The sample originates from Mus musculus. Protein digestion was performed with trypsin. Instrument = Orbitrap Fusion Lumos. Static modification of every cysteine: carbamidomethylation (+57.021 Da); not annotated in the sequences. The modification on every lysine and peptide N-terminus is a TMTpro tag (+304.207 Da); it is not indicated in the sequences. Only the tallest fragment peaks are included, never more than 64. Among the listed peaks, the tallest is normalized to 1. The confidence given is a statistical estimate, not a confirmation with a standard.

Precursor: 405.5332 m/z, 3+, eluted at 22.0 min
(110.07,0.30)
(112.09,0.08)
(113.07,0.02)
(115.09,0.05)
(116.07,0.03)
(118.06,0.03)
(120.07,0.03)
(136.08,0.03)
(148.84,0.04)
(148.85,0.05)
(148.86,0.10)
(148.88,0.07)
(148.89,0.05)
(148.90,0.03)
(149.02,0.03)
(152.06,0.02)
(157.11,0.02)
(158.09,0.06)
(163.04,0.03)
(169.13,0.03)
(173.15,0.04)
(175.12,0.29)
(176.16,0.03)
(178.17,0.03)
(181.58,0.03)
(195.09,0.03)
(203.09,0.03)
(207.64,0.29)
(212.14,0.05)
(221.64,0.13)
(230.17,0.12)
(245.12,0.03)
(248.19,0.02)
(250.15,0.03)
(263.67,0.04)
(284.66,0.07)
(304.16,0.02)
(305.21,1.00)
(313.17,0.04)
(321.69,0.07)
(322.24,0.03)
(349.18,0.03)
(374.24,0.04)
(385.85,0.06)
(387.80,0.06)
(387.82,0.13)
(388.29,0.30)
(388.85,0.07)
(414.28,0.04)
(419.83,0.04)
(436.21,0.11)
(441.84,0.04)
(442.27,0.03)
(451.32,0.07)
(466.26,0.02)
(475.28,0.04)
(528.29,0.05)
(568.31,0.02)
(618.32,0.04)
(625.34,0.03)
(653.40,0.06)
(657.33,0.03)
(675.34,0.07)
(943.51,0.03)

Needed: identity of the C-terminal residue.
Arginine, written R.

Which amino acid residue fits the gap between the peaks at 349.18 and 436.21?
Subtraction gives 87.03, which matches the residue mass of serine (S) (87.03).

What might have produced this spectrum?
HGS[Phospho]LSSSR, probability 0.99

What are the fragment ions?
* 110.07 = imm. H
* 112.09 = imm. R-NH3
* 157.11 = y1-H2O+
* 158.09 = y1-NH3+
* 175.12 = y1+
* 221.64 = b1++
* 245.12 = y2-NH3+
* 250.15 = b2++
* 284.66 = b3-H3PO4++
* 305.21 = cleaved tag
* 349.18 = y3+
* 414.28 = a1+
* 436.21 = y4+
* 442.27 = b1+
* 568.31 = b3-H3PO4+
* 618.32 = y6-H3PO4+
* 675.34 = y7-H3PO4+

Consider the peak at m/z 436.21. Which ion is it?
Identity of m/z 436.21: y4+ - the last 4 residues (SSSR), charge 1+.